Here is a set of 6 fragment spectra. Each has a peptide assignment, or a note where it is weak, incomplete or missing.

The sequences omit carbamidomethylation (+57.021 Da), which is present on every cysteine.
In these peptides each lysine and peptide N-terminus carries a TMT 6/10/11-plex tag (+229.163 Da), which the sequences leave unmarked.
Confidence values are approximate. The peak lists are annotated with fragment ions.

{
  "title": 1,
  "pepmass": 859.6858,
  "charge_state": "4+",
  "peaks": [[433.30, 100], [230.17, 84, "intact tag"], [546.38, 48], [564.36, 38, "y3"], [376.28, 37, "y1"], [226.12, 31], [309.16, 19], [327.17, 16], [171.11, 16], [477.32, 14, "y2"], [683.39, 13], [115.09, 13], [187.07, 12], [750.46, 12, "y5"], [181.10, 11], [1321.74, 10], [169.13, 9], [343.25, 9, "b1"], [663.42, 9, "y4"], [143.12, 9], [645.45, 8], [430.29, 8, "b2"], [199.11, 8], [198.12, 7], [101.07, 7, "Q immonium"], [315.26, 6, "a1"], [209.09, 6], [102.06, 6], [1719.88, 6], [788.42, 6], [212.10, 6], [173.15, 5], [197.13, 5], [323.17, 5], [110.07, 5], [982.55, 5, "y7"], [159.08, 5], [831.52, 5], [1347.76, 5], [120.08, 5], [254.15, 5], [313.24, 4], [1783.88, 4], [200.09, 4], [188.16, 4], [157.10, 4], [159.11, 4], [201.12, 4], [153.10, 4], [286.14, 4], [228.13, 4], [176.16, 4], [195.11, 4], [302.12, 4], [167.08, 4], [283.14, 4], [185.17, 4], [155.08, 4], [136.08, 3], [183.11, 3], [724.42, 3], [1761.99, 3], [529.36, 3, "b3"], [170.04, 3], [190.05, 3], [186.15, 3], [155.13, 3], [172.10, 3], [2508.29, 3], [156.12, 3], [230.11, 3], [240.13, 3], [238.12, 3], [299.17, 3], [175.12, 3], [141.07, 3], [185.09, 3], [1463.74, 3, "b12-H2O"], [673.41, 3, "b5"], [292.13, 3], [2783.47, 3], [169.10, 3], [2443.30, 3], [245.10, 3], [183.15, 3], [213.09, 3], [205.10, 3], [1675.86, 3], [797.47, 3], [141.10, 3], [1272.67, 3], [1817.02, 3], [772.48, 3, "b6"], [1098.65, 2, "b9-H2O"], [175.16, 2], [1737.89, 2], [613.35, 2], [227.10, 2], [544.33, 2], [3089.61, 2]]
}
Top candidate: LSVGSVTSRPST[+79.9663]PTLGT[+79.9663]PTPQTMSVSTK
Match probability: 10%
Next best: LSVGSVTSRPST[+79.9663]PTLGTPT[+79.9663]PQTMSVSTK, probability 10%; LSVGSVTS[+79.9663]RPST[+79.9663]PTLGTPTPQTMSVSTK, probability 5%; LSVGSVTS[+79.9663]RPSTPTLGT[+79.9663]PTPQTMSVSTK, probability 5%
Positional isomers that this scan does not fully resolve.

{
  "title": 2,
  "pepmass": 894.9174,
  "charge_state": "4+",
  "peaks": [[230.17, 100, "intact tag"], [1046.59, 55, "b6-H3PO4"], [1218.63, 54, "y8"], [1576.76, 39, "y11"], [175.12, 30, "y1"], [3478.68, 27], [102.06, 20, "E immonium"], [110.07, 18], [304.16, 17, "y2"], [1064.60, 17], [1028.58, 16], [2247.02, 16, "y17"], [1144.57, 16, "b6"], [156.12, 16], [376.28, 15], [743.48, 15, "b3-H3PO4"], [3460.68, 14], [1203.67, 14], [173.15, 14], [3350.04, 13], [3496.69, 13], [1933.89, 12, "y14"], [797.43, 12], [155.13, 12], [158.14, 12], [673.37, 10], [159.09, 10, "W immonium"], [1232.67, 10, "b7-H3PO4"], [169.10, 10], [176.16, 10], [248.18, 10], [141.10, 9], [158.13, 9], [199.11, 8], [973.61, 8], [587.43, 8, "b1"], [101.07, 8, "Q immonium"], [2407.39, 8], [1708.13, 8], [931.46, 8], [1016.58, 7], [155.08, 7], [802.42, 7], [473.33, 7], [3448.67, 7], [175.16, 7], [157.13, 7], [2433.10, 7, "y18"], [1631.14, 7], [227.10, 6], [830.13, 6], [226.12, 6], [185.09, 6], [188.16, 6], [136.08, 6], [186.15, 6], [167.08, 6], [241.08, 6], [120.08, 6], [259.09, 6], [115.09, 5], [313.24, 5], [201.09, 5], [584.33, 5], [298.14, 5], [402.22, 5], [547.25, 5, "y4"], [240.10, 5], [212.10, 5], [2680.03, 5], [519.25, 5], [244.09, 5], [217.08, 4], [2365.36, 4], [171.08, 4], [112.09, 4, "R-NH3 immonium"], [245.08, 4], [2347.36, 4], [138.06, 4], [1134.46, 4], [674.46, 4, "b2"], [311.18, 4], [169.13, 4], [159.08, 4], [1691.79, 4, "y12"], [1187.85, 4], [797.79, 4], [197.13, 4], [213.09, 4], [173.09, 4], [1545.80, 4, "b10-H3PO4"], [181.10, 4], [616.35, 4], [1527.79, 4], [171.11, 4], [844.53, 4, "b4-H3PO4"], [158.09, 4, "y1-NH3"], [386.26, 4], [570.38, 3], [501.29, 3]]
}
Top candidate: KSS[+79.9663]TSDWPTDNQDGWDGKQENEER
Match probability: 55%
Next best: KSSTS[+79.9663]DWPTDNQDGWDGKQENEER, probability 20%; KSST[+79.9663]SDWPTDNQDGWDGKQENEER, probability 20%
Positional isomers that this scan does not fully resolve.

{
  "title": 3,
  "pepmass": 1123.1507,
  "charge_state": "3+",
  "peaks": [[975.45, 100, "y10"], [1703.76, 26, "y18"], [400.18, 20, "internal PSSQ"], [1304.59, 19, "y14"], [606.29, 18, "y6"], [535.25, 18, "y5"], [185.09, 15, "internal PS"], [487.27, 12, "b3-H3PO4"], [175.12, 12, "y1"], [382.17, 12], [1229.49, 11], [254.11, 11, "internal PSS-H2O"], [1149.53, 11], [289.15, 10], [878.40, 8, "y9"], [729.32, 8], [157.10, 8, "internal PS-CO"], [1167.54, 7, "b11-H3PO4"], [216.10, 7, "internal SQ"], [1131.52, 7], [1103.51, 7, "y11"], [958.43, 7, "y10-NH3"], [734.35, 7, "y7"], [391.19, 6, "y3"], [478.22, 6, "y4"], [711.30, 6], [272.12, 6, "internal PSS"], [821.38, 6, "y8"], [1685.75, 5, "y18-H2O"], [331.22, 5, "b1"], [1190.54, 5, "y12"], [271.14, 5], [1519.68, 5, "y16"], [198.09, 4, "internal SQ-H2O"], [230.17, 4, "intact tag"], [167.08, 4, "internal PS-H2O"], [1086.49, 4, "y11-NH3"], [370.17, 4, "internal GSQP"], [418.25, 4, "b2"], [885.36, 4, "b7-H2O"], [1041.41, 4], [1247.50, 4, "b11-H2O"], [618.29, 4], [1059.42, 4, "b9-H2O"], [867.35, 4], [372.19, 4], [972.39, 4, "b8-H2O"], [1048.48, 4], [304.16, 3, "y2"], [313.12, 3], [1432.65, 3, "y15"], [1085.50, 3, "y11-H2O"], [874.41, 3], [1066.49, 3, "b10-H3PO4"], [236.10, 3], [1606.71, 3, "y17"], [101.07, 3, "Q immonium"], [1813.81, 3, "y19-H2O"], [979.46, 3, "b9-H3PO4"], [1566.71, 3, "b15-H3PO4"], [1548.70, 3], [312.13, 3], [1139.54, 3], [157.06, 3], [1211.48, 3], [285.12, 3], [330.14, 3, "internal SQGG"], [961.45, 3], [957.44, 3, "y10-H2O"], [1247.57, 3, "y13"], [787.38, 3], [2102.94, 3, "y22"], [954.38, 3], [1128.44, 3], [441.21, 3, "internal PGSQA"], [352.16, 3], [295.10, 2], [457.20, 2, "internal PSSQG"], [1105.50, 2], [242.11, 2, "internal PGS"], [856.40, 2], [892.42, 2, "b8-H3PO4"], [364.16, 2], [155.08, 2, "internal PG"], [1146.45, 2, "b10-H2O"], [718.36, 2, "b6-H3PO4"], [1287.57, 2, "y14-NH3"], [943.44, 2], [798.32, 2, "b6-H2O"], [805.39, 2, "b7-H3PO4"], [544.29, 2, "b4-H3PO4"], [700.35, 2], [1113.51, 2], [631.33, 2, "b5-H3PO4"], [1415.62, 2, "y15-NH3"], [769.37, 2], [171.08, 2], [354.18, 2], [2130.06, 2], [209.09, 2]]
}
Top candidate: TSS[+79.9663]GSSSSSSTPSSQPSSQGGSQPGSQAGSSER
Match probability: 90%

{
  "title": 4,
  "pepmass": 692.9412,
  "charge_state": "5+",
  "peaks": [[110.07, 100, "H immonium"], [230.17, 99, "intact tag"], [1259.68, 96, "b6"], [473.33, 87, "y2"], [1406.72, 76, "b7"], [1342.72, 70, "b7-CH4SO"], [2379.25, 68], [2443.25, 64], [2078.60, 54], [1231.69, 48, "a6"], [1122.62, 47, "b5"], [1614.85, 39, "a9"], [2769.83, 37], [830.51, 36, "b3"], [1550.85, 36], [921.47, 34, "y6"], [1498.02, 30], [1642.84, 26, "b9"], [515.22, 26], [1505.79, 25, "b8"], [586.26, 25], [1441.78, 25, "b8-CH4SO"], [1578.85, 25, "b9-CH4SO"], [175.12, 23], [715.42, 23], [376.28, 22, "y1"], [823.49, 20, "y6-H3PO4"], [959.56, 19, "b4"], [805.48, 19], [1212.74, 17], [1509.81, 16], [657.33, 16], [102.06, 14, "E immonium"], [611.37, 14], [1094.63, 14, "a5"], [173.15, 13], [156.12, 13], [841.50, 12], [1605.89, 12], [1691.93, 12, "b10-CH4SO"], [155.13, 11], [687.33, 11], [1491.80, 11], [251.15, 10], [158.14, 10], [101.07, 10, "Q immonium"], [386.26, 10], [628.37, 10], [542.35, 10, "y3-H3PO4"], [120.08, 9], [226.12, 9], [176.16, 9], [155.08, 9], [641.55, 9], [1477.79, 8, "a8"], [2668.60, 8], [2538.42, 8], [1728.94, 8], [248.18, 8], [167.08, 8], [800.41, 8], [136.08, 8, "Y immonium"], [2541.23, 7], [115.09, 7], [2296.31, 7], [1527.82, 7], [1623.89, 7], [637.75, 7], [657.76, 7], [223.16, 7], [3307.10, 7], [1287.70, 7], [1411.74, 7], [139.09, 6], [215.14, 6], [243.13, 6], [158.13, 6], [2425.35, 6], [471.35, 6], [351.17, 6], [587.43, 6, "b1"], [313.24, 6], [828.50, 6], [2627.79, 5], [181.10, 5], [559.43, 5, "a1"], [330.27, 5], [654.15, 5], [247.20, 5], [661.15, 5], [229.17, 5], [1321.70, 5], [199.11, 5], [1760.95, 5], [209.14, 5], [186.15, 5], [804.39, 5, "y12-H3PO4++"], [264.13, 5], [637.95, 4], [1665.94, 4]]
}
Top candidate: KQDEYHM[+15.9949]VHLVCTSRT[+79.9663]PPSS[+79.9663]PK
Match probability: 55%
Next best: KQDEYHM[+15.9949]VHLVCTS[+79.9663]RTPPSS[+79.9663]PK, probability 20%; KQDEYHM[+15.9949]VHLVCT[+79.9663]SRTPPSS[+79.9663]PK, probability 15%
Positional isomers that this scan does not fully resolve.

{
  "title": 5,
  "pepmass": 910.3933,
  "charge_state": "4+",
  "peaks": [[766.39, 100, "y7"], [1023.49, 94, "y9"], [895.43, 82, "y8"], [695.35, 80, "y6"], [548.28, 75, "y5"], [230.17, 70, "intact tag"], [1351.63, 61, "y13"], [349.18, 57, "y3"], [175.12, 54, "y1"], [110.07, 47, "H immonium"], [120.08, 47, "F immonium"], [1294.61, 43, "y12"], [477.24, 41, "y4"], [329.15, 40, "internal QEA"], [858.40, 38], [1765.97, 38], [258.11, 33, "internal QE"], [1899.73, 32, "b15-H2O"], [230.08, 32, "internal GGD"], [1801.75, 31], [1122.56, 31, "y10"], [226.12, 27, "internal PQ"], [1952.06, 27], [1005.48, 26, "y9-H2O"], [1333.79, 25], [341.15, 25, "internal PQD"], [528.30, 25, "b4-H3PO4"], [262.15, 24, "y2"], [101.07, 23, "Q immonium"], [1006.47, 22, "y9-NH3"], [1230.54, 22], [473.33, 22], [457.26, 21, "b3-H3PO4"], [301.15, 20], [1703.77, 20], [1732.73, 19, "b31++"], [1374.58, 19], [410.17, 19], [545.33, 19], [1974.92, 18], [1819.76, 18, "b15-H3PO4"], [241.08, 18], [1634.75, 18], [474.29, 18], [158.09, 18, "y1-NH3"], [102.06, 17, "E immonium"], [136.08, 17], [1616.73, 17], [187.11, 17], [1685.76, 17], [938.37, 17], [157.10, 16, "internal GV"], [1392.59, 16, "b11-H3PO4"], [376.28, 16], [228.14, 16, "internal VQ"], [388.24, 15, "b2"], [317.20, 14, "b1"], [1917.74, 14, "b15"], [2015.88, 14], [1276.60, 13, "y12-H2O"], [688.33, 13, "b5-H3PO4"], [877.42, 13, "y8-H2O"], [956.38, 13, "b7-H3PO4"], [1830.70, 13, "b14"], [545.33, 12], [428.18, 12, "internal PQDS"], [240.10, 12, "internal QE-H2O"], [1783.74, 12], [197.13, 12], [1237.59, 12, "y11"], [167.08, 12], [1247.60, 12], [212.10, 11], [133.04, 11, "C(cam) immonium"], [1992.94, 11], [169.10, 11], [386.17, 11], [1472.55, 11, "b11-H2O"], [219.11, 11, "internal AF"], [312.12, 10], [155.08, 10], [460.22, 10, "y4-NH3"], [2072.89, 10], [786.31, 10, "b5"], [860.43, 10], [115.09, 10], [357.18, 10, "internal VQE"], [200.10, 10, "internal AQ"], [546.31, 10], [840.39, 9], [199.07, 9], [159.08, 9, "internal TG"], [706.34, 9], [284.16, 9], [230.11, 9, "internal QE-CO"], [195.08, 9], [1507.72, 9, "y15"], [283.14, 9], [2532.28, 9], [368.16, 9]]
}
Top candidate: SAS[+79.9663]ACST[+79.9663]PTHTPQDSLTGVGGDVQEAFAQSSR
Match probability: 40%
Next best: SASACS[+79.9663]T[+79.9663]PTHTPQDSLTGVGGDVQEAFAQSSR, probability 35%; SAS[+79.9663]ACS[+79.9663]TPTHTPQDSLTGVGGDVQEAFAQSSR, probability 15%
Positional isomers that this scan does not fully resolve.

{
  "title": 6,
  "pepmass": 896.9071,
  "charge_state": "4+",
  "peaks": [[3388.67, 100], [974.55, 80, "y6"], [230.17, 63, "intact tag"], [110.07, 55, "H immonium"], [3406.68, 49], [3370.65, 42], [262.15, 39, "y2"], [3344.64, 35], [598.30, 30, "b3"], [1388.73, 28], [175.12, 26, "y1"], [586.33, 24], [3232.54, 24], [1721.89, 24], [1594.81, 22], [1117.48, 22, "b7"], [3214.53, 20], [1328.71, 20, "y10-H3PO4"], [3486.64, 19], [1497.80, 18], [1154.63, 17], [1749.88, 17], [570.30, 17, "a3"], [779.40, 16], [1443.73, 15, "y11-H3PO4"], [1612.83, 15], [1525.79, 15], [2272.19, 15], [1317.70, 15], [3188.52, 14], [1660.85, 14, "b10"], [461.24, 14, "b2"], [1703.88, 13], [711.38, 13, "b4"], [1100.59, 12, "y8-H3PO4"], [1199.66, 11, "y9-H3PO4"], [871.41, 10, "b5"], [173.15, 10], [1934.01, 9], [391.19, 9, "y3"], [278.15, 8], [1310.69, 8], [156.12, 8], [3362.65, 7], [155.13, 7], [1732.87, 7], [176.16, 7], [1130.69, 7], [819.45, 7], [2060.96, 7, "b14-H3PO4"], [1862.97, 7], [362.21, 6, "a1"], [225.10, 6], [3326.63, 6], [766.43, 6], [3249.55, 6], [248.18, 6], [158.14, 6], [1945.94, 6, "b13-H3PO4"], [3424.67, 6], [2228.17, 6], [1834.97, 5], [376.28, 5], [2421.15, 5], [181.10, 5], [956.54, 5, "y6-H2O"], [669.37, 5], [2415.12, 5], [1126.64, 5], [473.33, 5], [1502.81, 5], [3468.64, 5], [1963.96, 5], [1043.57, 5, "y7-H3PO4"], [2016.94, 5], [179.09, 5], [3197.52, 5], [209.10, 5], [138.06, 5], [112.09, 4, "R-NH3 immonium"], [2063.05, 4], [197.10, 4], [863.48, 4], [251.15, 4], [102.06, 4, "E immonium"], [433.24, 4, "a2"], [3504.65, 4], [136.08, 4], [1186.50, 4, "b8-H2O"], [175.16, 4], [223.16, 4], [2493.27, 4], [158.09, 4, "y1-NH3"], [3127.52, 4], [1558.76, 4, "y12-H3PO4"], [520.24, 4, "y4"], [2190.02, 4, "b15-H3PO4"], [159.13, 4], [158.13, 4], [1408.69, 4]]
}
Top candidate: CAHLCMDSVKTS[+79.9663]DDEVGS[+79.9663]PKEESR
Match probability: 60%
Next best: CAHLCMDSVKT[+79.9663]SDDEVGS[+79.9663]PKEESR, probability 20%; CAHLCMDS[+79.9663]VKTSDDEVGS[+79.9663]PKEESR, probability 20%
Positional isomers that this scan does not fully resolve.

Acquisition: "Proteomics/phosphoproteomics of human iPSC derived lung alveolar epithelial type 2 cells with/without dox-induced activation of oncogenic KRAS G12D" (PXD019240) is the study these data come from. The sample is from Homo sapiens. The proteins were cleaved with trypsin. Tandem mass spectra were obtained on Q Exactive HF-X. These are deconvoluted peaks, so an ion of higher charge, the precursor included, can appear at its 1+ m/z.